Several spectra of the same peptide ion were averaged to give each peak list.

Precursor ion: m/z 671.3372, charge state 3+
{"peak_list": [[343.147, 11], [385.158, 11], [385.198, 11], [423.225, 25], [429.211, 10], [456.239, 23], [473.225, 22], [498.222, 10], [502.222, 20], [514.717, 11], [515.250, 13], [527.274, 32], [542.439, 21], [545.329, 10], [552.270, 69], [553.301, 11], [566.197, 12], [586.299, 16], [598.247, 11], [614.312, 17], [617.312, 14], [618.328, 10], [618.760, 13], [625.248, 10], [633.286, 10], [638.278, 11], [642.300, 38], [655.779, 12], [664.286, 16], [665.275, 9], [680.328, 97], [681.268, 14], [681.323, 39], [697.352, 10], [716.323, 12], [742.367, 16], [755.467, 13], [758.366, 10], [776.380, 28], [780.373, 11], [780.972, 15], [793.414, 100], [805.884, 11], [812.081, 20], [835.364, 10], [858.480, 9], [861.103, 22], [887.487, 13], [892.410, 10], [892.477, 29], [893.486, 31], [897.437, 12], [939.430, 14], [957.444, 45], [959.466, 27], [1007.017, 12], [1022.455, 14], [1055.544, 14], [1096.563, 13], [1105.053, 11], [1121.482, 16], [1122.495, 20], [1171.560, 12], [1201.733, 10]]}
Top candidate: VGDLAADVTDYVLQETFR, probability 99%
PTMs: none
Molecular formula: C89H138N22O31
Calculated monoisotopic mass: 2010.9898 Da
Intensity explained: 50%
Backbone bonds with an ion: 10 of 17
Order not fixed by the main ion series: V1-L4, V8-D10, T16-R18
Ion assignments: 793.414 (y6), 680.328 (y5), 552.270 (y4), 957.444 (b10), 681.323 (y5 13C), 642.300 (b7), 527.274 (b6), 893.486 (y7 13C), 892.477 (y7), 776.380 (y6-NH3), 423.225 (y3), 456.239 (b5), 614.312 (a7), 939.430 (b10-H2O), 1055.544 (y8), 385.198 (b4), 805.884 (y14-NH3^2)

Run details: Organism: Zea mays. Fragmentation mode: CID.